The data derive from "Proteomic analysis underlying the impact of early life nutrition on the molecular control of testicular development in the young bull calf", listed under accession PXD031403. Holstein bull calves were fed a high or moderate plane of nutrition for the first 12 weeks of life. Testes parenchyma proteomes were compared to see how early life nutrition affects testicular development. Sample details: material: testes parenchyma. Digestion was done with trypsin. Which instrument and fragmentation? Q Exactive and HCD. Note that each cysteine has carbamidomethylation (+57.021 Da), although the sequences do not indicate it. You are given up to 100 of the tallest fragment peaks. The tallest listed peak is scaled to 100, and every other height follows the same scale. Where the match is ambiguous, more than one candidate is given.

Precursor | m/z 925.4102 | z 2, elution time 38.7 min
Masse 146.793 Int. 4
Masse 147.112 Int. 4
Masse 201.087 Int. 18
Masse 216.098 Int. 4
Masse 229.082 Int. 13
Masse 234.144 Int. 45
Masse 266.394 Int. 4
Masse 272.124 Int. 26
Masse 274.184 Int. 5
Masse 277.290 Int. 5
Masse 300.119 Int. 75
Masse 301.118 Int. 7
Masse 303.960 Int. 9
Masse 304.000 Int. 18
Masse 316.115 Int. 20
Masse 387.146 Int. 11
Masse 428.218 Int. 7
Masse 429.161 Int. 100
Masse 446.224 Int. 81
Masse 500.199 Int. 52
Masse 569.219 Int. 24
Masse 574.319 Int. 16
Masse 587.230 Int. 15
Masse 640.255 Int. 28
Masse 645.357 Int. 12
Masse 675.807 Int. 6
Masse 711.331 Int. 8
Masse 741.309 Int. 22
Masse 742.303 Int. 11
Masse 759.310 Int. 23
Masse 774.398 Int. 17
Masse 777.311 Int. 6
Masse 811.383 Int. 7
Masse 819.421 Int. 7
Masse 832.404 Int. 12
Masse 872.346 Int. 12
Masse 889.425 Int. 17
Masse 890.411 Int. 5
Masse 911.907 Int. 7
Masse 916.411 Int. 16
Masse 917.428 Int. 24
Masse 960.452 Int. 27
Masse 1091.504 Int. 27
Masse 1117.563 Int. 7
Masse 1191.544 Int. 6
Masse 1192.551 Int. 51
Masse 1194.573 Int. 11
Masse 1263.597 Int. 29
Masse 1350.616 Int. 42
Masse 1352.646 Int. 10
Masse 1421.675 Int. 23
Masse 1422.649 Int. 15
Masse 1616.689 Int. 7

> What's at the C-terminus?
It is lysine (K).

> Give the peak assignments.
147.112 y1; 201.087 a2; 229.082 b2; 234.144 y2; 272.124 a3; 300.119 b3; 316.115 int. DAE; 428.218 y4-H2O; 429.161 b4; 446.224 y4; 500.199 b5; 569.219 b6-H2O; 574.319 y5; 587.230 b6; 640.255 b7-H2O; 645.357 y6; 675.807 y13 2+; 711.331 y14 2+; 741.309 b8-H2O; 759.310 b8; 774.398 y7; 872.346 b9-H2O; 889.425 y8; 916.411 p-H2O 2+; 1091.504 y10; 1192.551 y11; 1263.597 y12; 1350.616 y13; 1616.689 b16

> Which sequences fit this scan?
(+42.01)-ADAEASATMADEAKPDSK
Probability correct: 0.99

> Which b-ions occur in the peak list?
b2, b3, b4, b5, b6, b8 and b16.